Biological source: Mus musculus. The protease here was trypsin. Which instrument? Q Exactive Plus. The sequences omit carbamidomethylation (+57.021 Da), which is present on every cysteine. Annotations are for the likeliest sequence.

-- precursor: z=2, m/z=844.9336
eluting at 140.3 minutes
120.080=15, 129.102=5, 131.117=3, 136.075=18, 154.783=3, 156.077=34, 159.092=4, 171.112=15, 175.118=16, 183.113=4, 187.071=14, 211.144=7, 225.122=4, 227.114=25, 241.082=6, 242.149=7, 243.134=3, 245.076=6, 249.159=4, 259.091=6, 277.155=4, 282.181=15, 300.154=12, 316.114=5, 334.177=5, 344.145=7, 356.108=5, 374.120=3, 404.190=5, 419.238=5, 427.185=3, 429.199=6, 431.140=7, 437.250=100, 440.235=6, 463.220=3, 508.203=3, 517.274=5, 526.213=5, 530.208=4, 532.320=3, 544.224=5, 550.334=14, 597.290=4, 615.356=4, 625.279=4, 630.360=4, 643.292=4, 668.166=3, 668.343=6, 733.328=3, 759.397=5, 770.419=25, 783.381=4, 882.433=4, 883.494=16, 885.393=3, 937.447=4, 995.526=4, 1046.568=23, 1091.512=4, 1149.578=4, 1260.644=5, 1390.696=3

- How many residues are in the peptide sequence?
  Residues: 15.

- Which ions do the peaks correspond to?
  136.075 Imm-Y
156.077 y1
171.112 b2
187.071 int(GE)
211.144 int(LP)
227.114 y2
241.082 int(EE-H2O)
245.076 int(ED)
249.159 int(YI-CO)
259.091 int(EE)
277.155 int(YI)
282.181 int(PLA)
300.154 b3
316.114 int(GEE)
334.177 int(YIG)
344.145 int(EDV)
356.108 int(EED-H2O)
374.120 int(EED)
419.238 y4-H2O
429.199 b4
431.140 int(GEED)
437.250 y4
526.213 b5-H2O
544.224 b5
550.334 y5
625.279 b6-H2O
643.292 b6
770.419 y7
883.494 y8
1046.568 y9

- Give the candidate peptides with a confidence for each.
  LGEEDVYIGYLPLAH
Probability correct: 99%

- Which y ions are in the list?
  y1, y2, y4, y5, y7, y8 and y9.